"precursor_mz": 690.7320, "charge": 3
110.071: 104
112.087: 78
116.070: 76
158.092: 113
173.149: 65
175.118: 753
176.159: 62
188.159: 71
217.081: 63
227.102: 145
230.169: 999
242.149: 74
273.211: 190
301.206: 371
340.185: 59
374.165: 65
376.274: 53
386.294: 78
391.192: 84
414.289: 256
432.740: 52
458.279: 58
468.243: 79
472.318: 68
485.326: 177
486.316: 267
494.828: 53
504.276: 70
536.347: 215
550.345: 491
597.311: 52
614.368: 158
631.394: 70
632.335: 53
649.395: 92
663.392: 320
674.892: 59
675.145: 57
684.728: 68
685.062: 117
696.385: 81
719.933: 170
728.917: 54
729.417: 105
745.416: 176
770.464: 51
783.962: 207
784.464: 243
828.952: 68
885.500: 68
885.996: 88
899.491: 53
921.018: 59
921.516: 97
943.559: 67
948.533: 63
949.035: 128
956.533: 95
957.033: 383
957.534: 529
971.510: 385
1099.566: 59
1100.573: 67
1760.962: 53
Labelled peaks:
| m/z | ion |
|---|---|
| 175.118 | y(1) +R |
| 391.192 | y(3) +SE |
| 504.276 | y(4) +I |
| 632.335 | y(5) +Q |
| 745.416 | y(6) +L |
| 971.510 | y(8) +PE |
| 1099.566 | y(9) +Q |
| 728.917 | y(10) 2+ +K(+229.16) |
| 828.952 | y(12) 2+ +AE |
| 885.500 | y(13) 2+ +L |
| 301.206 | b(1) +(+229.16)-A |
| 414.289 | b(2) +L |
| 485.326 | b(3) +A |
| 614.368 | b(4) +E |
| 486.316 | b(5) 2+ +K(+229.16) |
| 550.345 | b(6) 2+ +Q |
| 663.392 | b(8) 2+ +PE |
| 719.933 | b(9) 2+ +L |
| 783.962 | b(10) 2+ +Q |
| 948.533 | b(13) 2+ +ISE |
| 158.092 | y(1)-NH3 |
| 374.165 | y(3)-NH3 |
| 273.211 | a(1) |
| 386.294 | a(2) |
| 684.728 | precursor-H2O 3+ |
| 685.062 | precursor-NH3 3+ |
| 217.081 | int SE |
| 227.102 | int PE |
| 242.149 | int LQ |
| 340.185 | int PEL |
| 468.243 | int QPEL |
| 112.087 | immonium R-NH3 |
| 230.169 | intact tag |
| 784.464 | b(10) 2+ M+1 |
| 885.996 | y(13) 2+ M+1 |
| 949.035 | b(13) 2+ M+1 |
| 1100.573 | y(9) M+1 |
Interpretation: (+229.16)-ALAEK(+229.16)QPELQISER
Estimated probability: 0.99
Could also be: -
Molecular formula: C85[13C]8H158N22[15N]2O28; Calculated mass: 2069.1886 Da; Cleavages seen: 11 of 13; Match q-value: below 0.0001; Species: Mus musculus; Order not shown by the fragments: P7-E8, S12-E13

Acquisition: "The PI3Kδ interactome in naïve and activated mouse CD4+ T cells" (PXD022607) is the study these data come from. Origin (species): Mus musculus. Recorded for this sample: material: CD4+ T cell blasts; extract: streptavidin affinity purification; mixed: p110δ-AviTag vs control pull-down, unstimulated vs TCR-stimulated. Proteins were cut into peptides with trypsin. Instrument = Q Exactive Plus; fragmentation = HCD.